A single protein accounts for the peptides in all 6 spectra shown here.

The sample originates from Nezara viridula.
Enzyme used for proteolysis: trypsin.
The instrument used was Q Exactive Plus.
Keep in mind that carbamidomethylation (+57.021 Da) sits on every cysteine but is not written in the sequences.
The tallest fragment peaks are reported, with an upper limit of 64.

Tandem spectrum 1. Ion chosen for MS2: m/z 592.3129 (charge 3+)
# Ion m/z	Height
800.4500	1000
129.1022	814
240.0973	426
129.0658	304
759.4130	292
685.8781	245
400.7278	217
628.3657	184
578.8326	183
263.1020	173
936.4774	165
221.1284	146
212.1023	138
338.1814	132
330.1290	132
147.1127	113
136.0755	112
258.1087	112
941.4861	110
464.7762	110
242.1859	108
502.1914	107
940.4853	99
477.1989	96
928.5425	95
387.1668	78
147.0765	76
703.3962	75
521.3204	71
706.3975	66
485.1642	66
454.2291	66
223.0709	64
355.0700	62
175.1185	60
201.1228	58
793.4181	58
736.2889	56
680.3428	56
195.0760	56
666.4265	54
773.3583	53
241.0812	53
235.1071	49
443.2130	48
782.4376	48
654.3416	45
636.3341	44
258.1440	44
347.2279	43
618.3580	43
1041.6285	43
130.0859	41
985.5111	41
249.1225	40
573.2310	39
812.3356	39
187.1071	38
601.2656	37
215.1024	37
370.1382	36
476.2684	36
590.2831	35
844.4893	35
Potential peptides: {"EQFDVDLKPGAVETVK": "99%"}
Peak assignments:
y1: 147.1127
y3: 347.2279
y4: 476.2684
y7: 703.3962
y8: 800.4500
y8++: 400.7278
y9: 928.5425
y9++: 464.7762
y10: 1041.6285
y10++: 521.3204
y11++: 578.8326
y12++: 628.3657
y13++: 685.8781
y14++: 759.4130
b2: 258.1087
y1-H2O: 129.1022
y1-NH3: 130.0859
y8-H2O: 782.4376
b2-H2O: 240.0973
b2-NH3: 241.0812
b3-H2O: 387.1668
b4-H2O: 502.1914
b5-H2O: 601.2656
int. GA: 129.0658
int. DV-CO: 187.1071
int. TV: 201.1228
int. DV: 215.1024
int. FD-CO: 235.1071
int. LK: 242.1859
int. FD: 263.1020
int. DVD: 330.1290
int. DVDL: 443.2130
int. PGAVE: 454.2291
int. FDVD: 477.1989

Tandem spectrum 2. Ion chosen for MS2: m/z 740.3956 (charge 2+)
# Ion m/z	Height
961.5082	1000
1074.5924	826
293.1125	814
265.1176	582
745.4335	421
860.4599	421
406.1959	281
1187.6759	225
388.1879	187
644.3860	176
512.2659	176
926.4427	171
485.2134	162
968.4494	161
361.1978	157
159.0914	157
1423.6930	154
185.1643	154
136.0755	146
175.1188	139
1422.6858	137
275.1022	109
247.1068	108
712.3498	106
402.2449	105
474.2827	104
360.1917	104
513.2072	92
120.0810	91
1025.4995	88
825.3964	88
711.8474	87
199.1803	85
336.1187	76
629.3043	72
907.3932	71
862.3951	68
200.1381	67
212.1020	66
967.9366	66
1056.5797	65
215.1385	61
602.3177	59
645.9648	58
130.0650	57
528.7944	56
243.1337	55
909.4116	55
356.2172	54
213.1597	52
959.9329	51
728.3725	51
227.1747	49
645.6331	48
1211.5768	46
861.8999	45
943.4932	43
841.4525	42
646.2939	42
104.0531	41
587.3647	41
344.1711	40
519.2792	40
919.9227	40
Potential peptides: {"EYILTDTGLIWR": "99%"}
Peak assignments:
y1: 175.1188
y2: 361.1978
y3: 474.2827
y4: 587.3647
y5: 644.3860
y6: 745.4335
y7: 860.4599
y8: 961.5082
y9: 1074.5924
y10: 1187.6759
b2: 293.1125
b3: 406.1959
b4: 519.2792
y2-NH3: 344.1711
y8-H2O: 943.4932
y9-H2O: 1056.5797
y9-H2O++: 528.7944
b2-H2O: 275.1022
b3-H2O: 388.1879
b5-H2O: 602.3177
a2: 265.1176
int. IL-CO: 199.1803
int. LT: 215.1385
int. IL: 227.1747
immonium Y: 136.0755
immonium W: 159.0914
Further peaks fit a co-eluting peptide: IVDGYMNNLPNGGWPNWVTGNHDNLR (4+), giving b2 213.1597, y3 402.2449, y7 825.3964, b8 907.3932, y8 926.4427, y12 1422.6858

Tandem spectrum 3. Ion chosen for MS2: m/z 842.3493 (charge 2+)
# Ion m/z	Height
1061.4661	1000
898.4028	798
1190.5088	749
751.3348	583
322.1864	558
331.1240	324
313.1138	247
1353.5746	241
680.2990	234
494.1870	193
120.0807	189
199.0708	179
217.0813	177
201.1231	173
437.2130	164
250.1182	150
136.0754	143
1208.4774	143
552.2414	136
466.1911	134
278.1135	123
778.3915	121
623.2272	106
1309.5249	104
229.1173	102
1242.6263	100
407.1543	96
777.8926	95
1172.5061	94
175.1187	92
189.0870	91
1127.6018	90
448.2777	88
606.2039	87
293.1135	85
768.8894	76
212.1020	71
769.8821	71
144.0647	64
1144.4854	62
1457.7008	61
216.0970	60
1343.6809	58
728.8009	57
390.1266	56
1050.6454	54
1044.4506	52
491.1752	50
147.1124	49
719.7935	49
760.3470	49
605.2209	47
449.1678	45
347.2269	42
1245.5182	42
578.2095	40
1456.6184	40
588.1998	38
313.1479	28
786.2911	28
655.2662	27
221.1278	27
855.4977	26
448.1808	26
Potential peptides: {"DTNYEYFAQDDFR": "99%"}
Peak assignments:
y1: 175.1187
y2: 322.1864
y3: 437.2130
y4: 552.2414
y5: 680.2990
y6: 751.3348
y7: 898.4028
y8: 1061.4661
y9: 1190.5088
y10: 1353.5746
b2: 217.0813
b3: 331.1240
b4: 494.1870
b5: 623.2272
b6: 786.2911
y9-H2O: 1172.5061
b2-H2O: 199.0708
b3-H2O: 313.1138
b5-H2O: 605.2209
b5-NH3: 606.2039
a2: 189.0870
a4: 466.1911
int. TN: 216.0970
int. NY-CO: 250.1182
int. NY: 278.1135
int. YE: 293.1135
int. NYE: 407.1543
immonium F: 120.0807
immonium Y: 136.0754

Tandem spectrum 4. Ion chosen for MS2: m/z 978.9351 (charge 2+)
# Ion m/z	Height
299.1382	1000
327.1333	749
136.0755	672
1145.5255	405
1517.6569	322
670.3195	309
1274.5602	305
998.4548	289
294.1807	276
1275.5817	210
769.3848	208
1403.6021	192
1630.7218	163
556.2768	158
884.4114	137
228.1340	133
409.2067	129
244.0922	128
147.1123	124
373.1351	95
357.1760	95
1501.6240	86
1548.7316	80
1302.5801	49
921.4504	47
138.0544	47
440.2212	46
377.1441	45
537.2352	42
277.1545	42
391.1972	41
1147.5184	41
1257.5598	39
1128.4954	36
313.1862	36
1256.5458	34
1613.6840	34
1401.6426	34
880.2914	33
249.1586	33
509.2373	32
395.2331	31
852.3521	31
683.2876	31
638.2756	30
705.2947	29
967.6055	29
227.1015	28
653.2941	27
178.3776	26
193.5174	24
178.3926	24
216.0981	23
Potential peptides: {"YYLNEEFNDVNFDFK": "99%"}
Peak assignments:
y1: 147.1123
y2: 294.1807
y3: 409.2067
y4: 556.2768
y5: 670.3195
y6: 769.3848
y7: 884.4114
y8: 998.4548
y9: 1145.5255
y10: 1274.5602
y11: 1403.6021
y12: 1517.6569
y13: 1630.7218
b2: 327.1333
b3: 440.2212
y2-NH3: 277.1545
y3-H2O: 391.1972
y5-NH3: 653.2941
y9-NH3: 1128.4954
y10-H2O: 1256.5458
y13-NH3: 1613.6840
b4-NH3: 537.2352
a2: 299.1382
int. NE-CO: 216.0981
int. LN: 228.1340
int. NE: 244.0922
int. LNE: 357.1760
int. NEE: 373.1351
int. FND: 377.1441
immonium Y: 136.0755
y10-H2O isotope: 1257.5598

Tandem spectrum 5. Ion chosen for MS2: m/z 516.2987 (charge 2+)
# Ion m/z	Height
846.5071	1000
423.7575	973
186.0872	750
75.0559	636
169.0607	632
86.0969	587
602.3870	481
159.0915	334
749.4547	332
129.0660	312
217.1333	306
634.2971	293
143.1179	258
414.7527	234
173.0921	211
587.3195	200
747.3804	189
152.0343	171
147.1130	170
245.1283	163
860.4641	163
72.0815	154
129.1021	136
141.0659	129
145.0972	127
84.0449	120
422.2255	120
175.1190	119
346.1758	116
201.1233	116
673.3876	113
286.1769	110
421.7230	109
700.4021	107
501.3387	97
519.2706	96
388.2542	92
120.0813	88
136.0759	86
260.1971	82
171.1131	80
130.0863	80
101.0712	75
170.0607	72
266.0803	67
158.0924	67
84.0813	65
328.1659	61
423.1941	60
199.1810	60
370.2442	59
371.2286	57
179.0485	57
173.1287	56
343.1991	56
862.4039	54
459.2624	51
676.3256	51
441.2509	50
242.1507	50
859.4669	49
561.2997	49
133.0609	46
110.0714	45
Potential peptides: {"GQPFTLQIK": "99%"}
Peak assignments:
y1: 147.1130
y2: 260.1971
y3: 388.2542
y4: 501.3387
y5: 602.3870
y6: 749.4547
y7: 846.5071
y7++: 423.7575
b2: 186.0872
y1-H2O: 129.1021
y1-NH3: 130.0863
y3-H2O: 370.2442
y3-NH3: 371.2286
y7-H2O++: 414.7527
b2-NH3: 169.0607
a2: 158.0924
int. PF-CO: 217.1333
int. LQ: 242.1507
int. PF: 245.1283
int. PFT-H2O: 328.1659
int. TLQ: 343.1991
int. PFT: 346.1758
int. PFTL: 459.2624
int. PFTLQ: 587.3195
int. PFTLQI: 700.4021
immonium Q-NH3: 84.0449
immonium K-NH3: 84.0813
immonium L/I: 86.0969
immonium Q: 101.0712
immonium F: 120.0813
Further peaks fit a co-eluting peptide: TALIDALCR (2+), giving b2 173.0921, y1 175.1190, b3 286.1769, y4 519.2706, y5 634.2971, y6 747.3804, y7 860.4641

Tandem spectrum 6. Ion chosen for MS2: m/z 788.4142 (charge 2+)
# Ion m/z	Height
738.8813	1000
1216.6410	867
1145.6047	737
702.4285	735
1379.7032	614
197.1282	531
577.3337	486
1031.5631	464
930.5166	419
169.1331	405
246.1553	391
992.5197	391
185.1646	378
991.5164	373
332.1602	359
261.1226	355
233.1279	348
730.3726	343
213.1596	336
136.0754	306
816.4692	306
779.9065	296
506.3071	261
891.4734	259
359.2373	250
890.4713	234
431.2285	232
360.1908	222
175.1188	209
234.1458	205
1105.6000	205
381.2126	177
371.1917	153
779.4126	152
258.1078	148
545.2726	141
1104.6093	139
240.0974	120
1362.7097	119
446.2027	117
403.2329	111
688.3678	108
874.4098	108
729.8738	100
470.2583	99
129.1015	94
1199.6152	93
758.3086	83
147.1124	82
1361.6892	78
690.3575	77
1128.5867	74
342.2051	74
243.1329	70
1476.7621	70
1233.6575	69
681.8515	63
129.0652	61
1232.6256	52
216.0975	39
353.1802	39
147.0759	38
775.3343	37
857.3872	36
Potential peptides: {"VPYANTNNPVFIAR": "99%"}
Peak assignments:
y1: 175.1188
y2: 246.1553
y3: 359.2373
y4: 506.3071
y6: 702.4285
y7: 816.4692
y8: 930.5166
y9: 1031.5631
y10: 1145.6047
y11: 1216.6410
y12: 1379.7032
y12++: 690.3575
y13: 1476.7621
y13++: 738.8813
b2: 197.1282
b3: 360.1908
b4: 431.2285
b5: 545.2726
b8: 874.4098
y10-NH3: 1128.5867
y11-NH3: 1199.6152
y12-H2O: 1361.6892
y13-H2O++: 729.8738
y13-NH3++: 730.3726
a2: 169.1331
a4: 403.2329
p-H2O++: 779.4126
p-NH3++: 779.9065
int. NT: 216.0975
int. PY-CO: 233.1279
int. PY: 261.1226
int. PYA: 332.1602
int. PYAN: 446.2027
immonium Y: 136.0754
Further peaks fit a co-eluting peptide: VLEQLTGQQPVFSK (2+), giving y1 147.1124, b2 213.1596, y2 234.1458, y3 381.2126, b4 470.2583, y5 577.3337, y8 890.4713, y9 991.5164, y10 1104.6093

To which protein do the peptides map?
protein-glutamine gamma-glutamyltransferase (NEZAVI_LOCUS76, A0A9P0H0D0).

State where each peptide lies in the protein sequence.
GQPFTLQIK (47-55), EYILTDTGLIWR (174-185), VPYANTNNPVFIAR (219-232), YYLNEEFNDVNFDFK (481-495), EQFDVDLKPGAVETVK (545-560), DTNYEYFAQDDFR (588-600).

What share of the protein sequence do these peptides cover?
Sequence coverage: 79/716 residues, 11%.